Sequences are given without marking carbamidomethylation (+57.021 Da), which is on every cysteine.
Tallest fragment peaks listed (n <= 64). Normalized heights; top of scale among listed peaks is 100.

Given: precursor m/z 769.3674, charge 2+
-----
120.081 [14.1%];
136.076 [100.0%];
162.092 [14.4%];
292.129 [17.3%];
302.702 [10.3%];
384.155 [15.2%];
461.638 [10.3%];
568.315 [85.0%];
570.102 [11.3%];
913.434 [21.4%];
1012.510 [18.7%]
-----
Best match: YGYAAVTEDPAPGAR
ID confidence: 90%
Other candidates: n/a
Formula: C68H100N18O23 | Error: -0.4 ppm | Intensity explained: 81% | Bonds covered: 4 of 14 | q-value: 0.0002 | Residues whose order the peaks leave open: Y1-Y3, T7-D9, P10-R15
Explained peaks:
-----
120.081 [14.1%] ?;
136.076 [100.0%] imm. Y;
162.092 [14.4%] ?;
292.129 [17.3%] GYA internal;
302.702 [10.3%] ?;
384.155 [15.2%] b3;
461.638 [10.3%] ?;
568.315 [85.0%] y6;
570.102 [11.3%] ?;
913.434 [21.4%] y9;
1012.510 [18.7%] y10
-----

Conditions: Sample from Microbacterium sp. LEw-1055. Digestion protease: trypsin. For these measurements the instrument was Q Exactive HF.